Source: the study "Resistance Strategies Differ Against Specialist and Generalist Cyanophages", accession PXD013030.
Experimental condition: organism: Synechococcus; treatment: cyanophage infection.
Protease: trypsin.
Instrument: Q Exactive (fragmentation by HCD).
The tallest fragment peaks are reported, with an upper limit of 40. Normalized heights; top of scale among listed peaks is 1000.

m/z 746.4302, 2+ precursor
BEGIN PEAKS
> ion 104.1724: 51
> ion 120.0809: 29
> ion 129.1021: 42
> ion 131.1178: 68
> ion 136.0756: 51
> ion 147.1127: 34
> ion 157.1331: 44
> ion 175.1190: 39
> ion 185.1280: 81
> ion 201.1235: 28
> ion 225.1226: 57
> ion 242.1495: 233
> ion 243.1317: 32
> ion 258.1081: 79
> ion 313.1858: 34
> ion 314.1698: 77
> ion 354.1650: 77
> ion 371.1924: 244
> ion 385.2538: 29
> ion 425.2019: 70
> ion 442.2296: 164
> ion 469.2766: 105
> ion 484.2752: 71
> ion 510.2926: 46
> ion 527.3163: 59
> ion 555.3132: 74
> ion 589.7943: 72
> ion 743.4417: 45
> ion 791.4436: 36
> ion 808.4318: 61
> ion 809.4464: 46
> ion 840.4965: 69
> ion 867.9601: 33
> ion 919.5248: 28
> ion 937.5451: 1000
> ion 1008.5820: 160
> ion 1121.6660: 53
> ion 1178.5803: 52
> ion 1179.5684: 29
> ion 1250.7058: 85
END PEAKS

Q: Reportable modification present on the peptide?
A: No.

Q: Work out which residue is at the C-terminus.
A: The residue is lysine (K).

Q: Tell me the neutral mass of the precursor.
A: 1490.846 Da [(m/z − 1.00728) × 2].

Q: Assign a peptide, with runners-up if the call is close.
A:
1. LQELAPPGAVQQLK (99%)

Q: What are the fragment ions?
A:
y1	147.11
y7	743.44
y8	840.50
y9	937.55
y9²⁺	469.28
y10	1008.58
y11	1121.67
y12	1250.71
b2	242.15
b3	371.19
b4	484.28
b5	555.31
y1-H2O	129.10
b2-NH3	225.12
b3-NH3	354.17
a5	527.32
internal-LA-CO	157.13
internal-LA	185.13
internal-EL	243.13
internal-QE	258.11
internal-ELA	314.17
internal-QELA	442.23

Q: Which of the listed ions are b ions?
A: b2, b3, b4 and b5.